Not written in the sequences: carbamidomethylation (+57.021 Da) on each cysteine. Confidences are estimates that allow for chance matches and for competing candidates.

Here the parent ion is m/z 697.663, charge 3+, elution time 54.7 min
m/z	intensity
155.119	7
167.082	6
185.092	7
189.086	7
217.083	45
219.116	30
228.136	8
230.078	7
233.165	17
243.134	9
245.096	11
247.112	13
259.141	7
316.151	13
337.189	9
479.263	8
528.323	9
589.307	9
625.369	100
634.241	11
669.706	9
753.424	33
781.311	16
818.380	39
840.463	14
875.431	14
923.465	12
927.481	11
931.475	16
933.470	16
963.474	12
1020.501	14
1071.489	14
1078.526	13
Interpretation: M[+15.9949]VEEEFPSAGASSGAPPAAAAK
Certainty: 0.90
Not ruled out: -
Mods: oxidation on M1
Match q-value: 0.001
Measured neutral mass: 2089.967 Da
Stretches of unproven order: M1-V2, P7-A11, G14-A15, P17-K22
What each peak is: 167.082 = internal-PS-H2O | 185.092 = internal-PS | 219.116 = a2 | 247.112 = b2 | 337.189 = internal-APPA | 479.263 = internal-PPAAAA | 528.323 = y6 | 625.369 = y7 | 634.241 = b5 | 753.424 = y9 | 781.311 = b6 | 840.463 = y10 | 927.481 = y11 | 963.474 = y21-H2O^2

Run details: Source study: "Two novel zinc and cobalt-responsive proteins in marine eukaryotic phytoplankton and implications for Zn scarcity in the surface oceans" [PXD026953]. The study asks how marine diatoms respond at the proteome level to scarce zinc and cobalt, and identifies two Zn/Co responsive proteins (ZCRP-A and ZCRP-B). In this dataset, Thalassiosira pseudonana cultures grown with added zinc (no cobalt) or with a range of added cobalt (no zinc) were analysed by label-free global proteomics. Recorded for this sample: organism: Thalassiosira pseudonana; strain: CCMP1335; material: whole cells; treatment: cobalt added (no zinc); time: log phase; medium: EDTA-buffered trace metal seawater medium. Peptides were generated by digestion with trypsin. Recorded on Q Exactive.